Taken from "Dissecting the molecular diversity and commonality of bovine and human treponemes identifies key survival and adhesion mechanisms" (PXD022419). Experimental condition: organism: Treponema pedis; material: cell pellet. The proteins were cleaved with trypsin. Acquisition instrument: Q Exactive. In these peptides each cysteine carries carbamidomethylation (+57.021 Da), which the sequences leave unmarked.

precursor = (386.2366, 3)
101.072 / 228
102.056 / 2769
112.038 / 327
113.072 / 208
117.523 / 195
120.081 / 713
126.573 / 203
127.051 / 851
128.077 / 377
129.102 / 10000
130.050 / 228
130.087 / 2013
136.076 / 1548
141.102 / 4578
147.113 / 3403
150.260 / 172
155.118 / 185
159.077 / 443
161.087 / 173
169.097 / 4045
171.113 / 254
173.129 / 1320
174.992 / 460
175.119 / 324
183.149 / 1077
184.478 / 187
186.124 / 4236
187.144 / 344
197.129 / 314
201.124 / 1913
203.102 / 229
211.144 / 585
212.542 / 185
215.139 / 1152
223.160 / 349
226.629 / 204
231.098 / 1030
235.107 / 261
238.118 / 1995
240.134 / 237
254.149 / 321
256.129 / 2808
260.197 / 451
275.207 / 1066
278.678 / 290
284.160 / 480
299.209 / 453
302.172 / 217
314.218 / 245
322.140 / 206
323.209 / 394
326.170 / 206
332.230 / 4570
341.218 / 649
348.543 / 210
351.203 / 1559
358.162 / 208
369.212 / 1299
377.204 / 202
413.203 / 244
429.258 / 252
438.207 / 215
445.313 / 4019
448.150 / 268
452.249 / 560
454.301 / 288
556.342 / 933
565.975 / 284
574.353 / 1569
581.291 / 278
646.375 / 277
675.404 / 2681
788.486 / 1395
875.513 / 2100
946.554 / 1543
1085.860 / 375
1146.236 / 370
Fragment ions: 102.056 imm(E); 129.102 y1-H2O; 130.087 y1-NH3; 147.113 y1; 183.149 a2; 211.144 b2; 223.160 y4²⁺; 238.118 internal-PAS-H2O; 256.129 internal-PAS; 275.207 y2; 278.678 y5-H2O²⁺; 284.160 internal-SLT-H2O; 299.209 internal-IGK; 302.172 internal-SLT; 314.218 y3-H2O; 332.230 y3; 341.218 a4; 348.543 y10³⁺; 351.203 b4-H2O; 369.212 b4; 429.258 y8-H2O²⁺; 445.313 y4; 556.342 y5-H2O; 574.353 y5; 675.404 y6; 788.486 y7; 875.513 y8; 946.554 y9
Possible identities:
* LPASLTEIGKK | confident
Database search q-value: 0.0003
Protein: Surface antigen BspA (TPE_1291, S6A3Q6)
Residues: 290-300
Observed mass: 1155.688 Da